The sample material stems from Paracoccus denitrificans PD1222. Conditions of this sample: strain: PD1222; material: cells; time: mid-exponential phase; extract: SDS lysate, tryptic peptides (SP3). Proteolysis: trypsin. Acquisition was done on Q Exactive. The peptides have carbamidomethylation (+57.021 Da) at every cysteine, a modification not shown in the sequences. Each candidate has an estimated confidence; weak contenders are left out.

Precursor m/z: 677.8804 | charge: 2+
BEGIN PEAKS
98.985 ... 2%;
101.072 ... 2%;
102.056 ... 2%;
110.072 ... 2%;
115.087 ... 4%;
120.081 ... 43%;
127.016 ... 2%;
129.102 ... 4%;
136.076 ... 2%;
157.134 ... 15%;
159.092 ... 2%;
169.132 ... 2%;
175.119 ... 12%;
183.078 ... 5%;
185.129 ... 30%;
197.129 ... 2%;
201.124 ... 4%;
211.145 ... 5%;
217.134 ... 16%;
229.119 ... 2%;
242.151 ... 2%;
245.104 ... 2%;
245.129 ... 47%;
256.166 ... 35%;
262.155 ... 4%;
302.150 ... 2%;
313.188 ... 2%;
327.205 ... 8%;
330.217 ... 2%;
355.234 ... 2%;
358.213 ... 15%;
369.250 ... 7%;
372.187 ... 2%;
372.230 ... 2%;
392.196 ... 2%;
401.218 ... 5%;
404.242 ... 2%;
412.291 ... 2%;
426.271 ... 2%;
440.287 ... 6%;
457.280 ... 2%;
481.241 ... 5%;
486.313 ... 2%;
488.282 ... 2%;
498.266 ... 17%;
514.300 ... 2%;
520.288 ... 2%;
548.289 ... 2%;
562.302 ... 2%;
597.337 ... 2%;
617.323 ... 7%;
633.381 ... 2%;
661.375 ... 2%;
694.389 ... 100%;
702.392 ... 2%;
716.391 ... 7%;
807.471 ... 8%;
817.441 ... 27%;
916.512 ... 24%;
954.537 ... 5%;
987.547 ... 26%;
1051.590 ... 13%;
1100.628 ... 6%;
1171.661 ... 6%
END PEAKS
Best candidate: VGFPFIPVPPER (prob. 99%)
Modifications: none
Calculated mass: 1353.7445 Da
Precursor error: +1.3 ppm
Share of listed intensity explained: 42%
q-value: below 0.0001
Protein: Acetyl-CoA hydrolase (Pden_4309, A1BA29)
Residues: 202-213
Measured neutral mass: 1353.746 Da
Ions assigned:
175.119 y1
498.266 y4
597.337 y5
694.389 y6
807.471 y7
404.242 y7++
401.218 b4
548.289 b5
661.375 b6
954.537 b9
1051.590 b10
481.241 y4-NH3
129.102 a2
633.381 a6
302.150 internal-GFP
358.213 internal-PFI
392.196 internal-FPF
457.280 internal-FIPV
102.056 immonium E
120.081 immonium F
Probably co-isolated: ALALAVTVEELAR/2 at m/z 678.40, with b2 185.129, b3 256.166, b4 369.250, b5 440.287, y4 488.282, y5 617.323, y6 716.391, y7 817.441, y8 916.512, y9 987.547, y10 1100.628, y11 1171.661